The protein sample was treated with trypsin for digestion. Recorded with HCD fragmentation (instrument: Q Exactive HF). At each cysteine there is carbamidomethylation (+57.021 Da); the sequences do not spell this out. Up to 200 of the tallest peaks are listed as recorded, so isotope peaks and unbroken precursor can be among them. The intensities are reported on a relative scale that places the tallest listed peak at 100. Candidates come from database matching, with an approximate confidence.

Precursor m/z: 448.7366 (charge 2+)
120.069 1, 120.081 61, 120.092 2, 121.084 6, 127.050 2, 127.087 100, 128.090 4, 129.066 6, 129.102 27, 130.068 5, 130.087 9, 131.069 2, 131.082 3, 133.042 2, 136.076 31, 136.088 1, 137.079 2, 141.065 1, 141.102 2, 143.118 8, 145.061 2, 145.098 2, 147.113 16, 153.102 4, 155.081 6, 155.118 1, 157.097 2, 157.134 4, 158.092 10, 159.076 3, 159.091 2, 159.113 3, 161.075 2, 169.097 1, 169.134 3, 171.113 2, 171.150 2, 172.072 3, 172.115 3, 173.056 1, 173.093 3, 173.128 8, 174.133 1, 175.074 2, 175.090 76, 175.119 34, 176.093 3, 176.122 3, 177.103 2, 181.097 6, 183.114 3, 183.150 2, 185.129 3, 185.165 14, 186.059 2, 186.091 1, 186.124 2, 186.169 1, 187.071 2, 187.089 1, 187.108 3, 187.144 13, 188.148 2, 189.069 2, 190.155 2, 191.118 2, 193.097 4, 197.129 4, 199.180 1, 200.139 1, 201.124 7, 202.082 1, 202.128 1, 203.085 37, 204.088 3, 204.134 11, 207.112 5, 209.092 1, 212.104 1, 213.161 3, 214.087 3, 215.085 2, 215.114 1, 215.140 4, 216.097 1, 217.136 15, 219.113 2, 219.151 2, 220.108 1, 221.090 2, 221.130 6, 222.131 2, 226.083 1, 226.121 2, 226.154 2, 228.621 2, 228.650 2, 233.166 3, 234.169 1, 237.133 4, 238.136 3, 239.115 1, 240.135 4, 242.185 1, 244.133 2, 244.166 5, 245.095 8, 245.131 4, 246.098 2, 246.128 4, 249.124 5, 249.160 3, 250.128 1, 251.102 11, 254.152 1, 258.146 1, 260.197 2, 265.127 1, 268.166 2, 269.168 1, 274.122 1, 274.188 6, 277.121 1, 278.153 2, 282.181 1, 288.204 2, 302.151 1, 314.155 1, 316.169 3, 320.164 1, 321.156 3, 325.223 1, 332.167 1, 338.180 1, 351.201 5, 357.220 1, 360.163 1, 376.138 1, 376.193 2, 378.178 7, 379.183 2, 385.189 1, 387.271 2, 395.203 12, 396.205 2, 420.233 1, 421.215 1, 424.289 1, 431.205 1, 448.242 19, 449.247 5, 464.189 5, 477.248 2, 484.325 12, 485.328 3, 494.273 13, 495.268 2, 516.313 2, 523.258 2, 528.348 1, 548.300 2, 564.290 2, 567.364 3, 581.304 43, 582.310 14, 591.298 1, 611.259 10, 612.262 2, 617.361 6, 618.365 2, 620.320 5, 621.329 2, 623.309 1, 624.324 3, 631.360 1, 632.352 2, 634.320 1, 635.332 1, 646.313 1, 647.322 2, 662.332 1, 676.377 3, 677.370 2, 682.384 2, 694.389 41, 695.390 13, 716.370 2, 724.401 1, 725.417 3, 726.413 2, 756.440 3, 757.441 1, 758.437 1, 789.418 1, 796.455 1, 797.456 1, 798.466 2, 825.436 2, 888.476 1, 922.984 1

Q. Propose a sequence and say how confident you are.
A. AMLSVGYR
Assignment confidence: confident
Alternative assignments: none close

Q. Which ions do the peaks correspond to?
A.
mz,ion
136.08,imm. Y
137.08,imm. Y iso1
158.09,y1-NH3
175.09,a2
175.12,y1
176.09,a2 iso1
176.12,y1 iso1
203.09,b2
204.09,b2 iso1
314.16,MLS-H2O internal
316.17,b3
321.16,y2-NH3
332.17,MLS internal
338.18,y2
378.18,y3-NH3
379.18,y3-NH3 iso1
385.19,b4-H2O
395.20,y3
396.21,y3 iso1
477.25,y4-NH3
494.27,y4
581.30,y5
582.31,y5 iso1
676.38,y6-H2O
694.39,y6
695.39,y6 iso1
825.44,y7

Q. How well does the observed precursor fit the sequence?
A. m/z (calc) = 448.7366; error = +0.1 ppm.

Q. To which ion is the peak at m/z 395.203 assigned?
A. m/z 395.203 corresponds to y3, i.e. the last 3 residues (GYR), charge 1+.

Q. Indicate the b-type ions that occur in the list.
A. b2 and b3.